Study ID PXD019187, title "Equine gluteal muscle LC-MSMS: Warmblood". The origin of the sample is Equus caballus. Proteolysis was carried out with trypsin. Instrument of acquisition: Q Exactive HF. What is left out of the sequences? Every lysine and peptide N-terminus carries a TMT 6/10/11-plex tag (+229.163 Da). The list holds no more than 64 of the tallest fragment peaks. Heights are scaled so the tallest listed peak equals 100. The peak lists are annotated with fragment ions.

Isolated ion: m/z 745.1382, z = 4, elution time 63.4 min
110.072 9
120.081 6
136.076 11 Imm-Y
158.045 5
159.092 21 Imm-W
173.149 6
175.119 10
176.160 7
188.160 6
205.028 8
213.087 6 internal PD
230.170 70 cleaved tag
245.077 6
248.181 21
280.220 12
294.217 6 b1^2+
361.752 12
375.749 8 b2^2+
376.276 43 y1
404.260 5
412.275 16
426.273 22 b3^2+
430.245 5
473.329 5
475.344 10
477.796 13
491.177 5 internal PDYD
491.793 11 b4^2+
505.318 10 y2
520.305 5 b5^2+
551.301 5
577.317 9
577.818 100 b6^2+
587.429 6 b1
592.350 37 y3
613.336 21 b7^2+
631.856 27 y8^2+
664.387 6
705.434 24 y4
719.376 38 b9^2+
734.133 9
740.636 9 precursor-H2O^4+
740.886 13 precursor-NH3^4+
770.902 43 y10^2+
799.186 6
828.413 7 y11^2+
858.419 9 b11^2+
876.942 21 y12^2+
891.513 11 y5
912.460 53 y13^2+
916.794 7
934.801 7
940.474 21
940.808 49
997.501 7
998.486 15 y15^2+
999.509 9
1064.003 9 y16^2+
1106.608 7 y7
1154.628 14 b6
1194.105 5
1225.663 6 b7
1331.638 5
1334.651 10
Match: KYTMGDAPDYDRSQWLSEK
How sure: 99%
Other contenders: none found
Explained intensity: 69%; Cleavages seen: 16 of 18; Neutral mass: 2976.524 Da